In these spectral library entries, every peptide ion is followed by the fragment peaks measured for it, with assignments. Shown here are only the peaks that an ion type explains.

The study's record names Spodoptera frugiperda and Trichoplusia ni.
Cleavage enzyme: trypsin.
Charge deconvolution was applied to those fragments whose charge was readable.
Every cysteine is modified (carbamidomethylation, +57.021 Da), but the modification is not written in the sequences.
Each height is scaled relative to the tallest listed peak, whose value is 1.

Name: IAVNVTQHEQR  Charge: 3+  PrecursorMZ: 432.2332
143.118 0.18 (int AV-CO) / 157.134 0.27 (a2) / 171.113 0.10 (int AV) / 175.119 0.13 (y1) / 185.129 0.21 (b2) / 186.124 0.18 (int VN-CO) / 214.119 0.28 (int VN) / 285.156 0.22 (int AVN) /
303.178 0.20 (y2) / 488.248 0.10 (b9-NH3^2) / 497.741 0.05 (y8-NH3^2) / 569.280 0.35 (y4) / 680.312 0.06 (y5-NH3) / 697.339 0.30 (y5) / 798.386 1.00 (y6) / 897.454 0.43 (y7) /
1011.499 0.78 (y8) / 1110.569 0.16 (y9) / 1181.604 0.16 (y10)
How sure: very high

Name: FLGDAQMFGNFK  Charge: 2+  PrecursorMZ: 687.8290
120.081 0.51 (immonium F) / 129.102 0.02 (y1-H2O) / 147.113 0.04 (y1) / 200.103 0.03 (int AQ) / 233.165 0.64 (a2) / 244.093 0.03 (int GDA) / 261.160 0.15 (b2) / 286.139 0.05 (int LGD) /
294.182 0.04 (y2) / 318.183 0.03 (b3) / 319.142 0.03 (int FGN) / 357.179 0.02 (int LGDA) / 372.153 0.03 (int GDAQ) / 408.225 0.05 (y3) / 433.210 0.02 (b4) / 448.219 0.02 (y4-NH3) /
465.247 0.19 (y4) / 612.316 0.24 (y5) / 743.357 0.27 (y6) / 854.389 0.10 (y7-NH3) / 871.414 0.13 (y7) / 942.451 0.25 (y8) / 1057.478 0.11 (y9) / 1097.471 0.07 (y10-NH3) /
1114.500 1.00 (y10)
How sure: very high

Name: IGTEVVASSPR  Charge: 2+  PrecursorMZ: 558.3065
159.076 0.02 (int GT) / 171.114 0.07 (b2) / 203.102 0.03 (int TE-CO) / 213.086 0.05 (int TE-H2O) / 231.098 0.12 (int TE) / 270.109 0.05 (int GTE-H2O) / 272.161 0.09 (b3) / 288.119 0.07 (int GTE) /
312.155 0.03 (int TEV-H2O) / 330.167 0.05 (int TEV) / 359.201 0.08 (y3) / 373.209 0.03 (a4) / 383.192 0.09 (b4-H2O) / 387.189 0.09 (int GTEV) / 401.204 0.07 (b4) / 446.236 0.20 (y4) /
464.247 0.06 (y9-H2O^2) / 472.277 0.04 (a5) / 482.263 0.07 (b5-H2O) / 500.269 0.04 (b5) / 517.273 0.61 (y5) / 549.302 0.05 (precursor-H2O^2) / 616.342 1.00 (y6) / 715.410 0.61 (y7) /
945.500 0.12 (y9) / 984.508 0.08 (y10-H2O) / 1002.525 0.48 (y10)
How sure: very high

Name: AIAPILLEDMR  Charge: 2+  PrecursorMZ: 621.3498
141.102 0.03 (int AP-CO) / 157.134 0.23 (a2) / 169.097 0.05 (int AP) / 175.119 0.03 (y1) / 183.150 0.19 (int PI-CO) / 185.129 0.27 (b2) / 199.181 0.01 (int IL-CO) / 211.144 0.14 (int PI) /
227.176 0.01 (int IL) / 256.166 0.06 (b3) / 282.182 0.05 (int IAP) / 306.160 0.26 (y2) / 324.228 0.08 (int PIL) / 353.220 0.01 (b4) / 395.266 0.03 (int IAPI) / 421.187 0.04 (y3) /
437.310 0.02 (int PILL) / 550.229 0.11 (y4) / 663.314 0.30 (y5) / 681.381 0.04 (int PILLED) / 776.398 0.65 (y6) / 889.482 0.24 (y7) / 969.506 0.01 (y8-NH3) / 986.535 1.00 (y8) /
1039.559 0.01 (y9-H2O) / 1057.572 0.37 (y9)
How sure: very high

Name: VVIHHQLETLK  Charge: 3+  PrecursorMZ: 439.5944
129.102 0.49 (y1-H2O) / 130.086 0.42 (y1-NH3) / 147.113 0.81 (y1) / 171.149 0.94 (a2) / 199.145 0.13 (b2) / 260.198 0.13 (y2) / 434.752 0.13 (y7^2) / 603.370 0.12 (y5) /
609.356 0.14 (y10^2) / 714.407 0.15 (b6) / 868.489 0.90 (y7) / 1005.550 1.00 (y8) / 1118.635 0.35 (y9)
How sure: very high